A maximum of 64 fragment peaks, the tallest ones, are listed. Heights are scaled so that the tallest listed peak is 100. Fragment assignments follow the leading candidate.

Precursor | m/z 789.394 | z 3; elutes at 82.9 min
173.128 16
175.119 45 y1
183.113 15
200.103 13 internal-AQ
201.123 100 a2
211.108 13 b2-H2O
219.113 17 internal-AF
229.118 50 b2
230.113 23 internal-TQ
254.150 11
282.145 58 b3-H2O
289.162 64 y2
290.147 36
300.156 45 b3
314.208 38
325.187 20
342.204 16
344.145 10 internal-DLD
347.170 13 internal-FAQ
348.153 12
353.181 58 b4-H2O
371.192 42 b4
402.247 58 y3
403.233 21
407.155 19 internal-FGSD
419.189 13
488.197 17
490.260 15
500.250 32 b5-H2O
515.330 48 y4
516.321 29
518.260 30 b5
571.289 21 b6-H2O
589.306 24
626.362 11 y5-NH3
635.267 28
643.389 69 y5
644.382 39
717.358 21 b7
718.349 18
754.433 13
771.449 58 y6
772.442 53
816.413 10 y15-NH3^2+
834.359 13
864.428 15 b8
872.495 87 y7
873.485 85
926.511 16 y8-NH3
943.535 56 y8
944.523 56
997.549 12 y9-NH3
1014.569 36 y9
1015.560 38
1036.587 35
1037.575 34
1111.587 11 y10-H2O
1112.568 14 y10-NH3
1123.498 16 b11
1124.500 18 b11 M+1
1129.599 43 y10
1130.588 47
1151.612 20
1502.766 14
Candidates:
  EVAAFAQFGSDLDAATQQLLNR with an M+1 precursor - moderate, 70%
  EVAAFAQ(deam)FGSDLDAATQQLLNR - very weak, 5%
A deamidated peptide is hard to tell from a heavier isotope of the unmodified one.

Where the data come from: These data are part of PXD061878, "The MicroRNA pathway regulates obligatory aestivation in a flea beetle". Material from Psylliodes chrysocephalus was analysed. The proteins underwent trypsin digestion. The measurements used Q Exactive as the mass spectrometer and HCD for fragmentation.